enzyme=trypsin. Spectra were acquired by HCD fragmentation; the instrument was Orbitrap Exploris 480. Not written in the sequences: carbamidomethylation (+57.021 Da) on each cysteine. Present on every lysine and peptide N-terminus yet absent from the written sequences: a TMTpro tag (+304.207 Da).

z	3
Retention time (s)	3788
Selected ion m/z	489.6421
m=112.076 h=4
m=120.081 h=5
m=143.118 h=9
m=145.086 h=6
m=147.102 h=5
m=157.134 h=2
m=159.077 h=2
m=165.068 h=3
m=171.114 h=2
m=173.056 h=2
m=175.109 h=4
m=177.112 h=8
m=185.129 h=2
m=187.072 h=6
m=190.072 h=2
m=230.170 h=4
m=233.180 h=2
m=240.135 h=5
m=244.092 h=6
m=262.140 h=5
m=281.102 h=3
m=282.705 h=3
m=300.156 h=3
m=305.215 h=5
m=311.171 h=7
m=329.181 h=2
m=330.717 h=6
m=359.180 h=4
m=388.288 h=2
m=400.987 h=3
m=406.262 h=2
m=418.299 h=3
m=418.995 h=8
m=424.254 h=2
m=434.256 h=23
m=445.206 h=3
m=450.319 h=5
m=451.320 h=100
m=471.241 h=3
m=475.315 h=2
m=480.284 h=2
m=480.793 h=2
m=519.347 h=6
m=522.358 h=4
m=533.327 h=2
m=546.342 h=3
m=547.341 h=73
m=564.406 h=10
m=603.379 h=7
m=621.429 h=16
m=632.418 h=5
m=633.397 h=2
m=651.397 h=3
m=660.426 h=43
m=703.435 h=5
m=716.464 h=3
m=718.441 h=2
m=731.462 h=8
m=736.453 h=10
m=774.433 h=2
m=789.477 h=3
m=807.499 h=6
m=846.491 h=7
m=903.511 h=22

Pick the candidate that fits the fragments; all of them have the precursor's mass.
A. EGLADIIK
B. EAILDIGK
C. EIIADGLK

C - EIIADGLK. b and y ions matched to peaks: 5 for A, 6 for B and 11 for C.

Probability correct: 0.99
Ion assignments: 143.118 internal GL-CO | 157.134 internal IA-CO | 159.077 internal AD-CO | 171.114 internal GL | 173.056 internal DG | 185.129 internal IA | 187.072 internal AD | 244.092 internal ADG | 282.705 y2²⁺ | 300.156 internal IAD | 305.215 whole tag | 406.262 a1 | 434.256 b1 | 451.320 y1 | 519.347 a2 | 547.341 b2 | 564.406 y2 | 621.429 y3 | 660.426 b3 | 718.441 y4-H2O | 731.462 b4 | 736.453 y4 | 789.477 y5-H2O | 846.491 b5 | 903.511 b6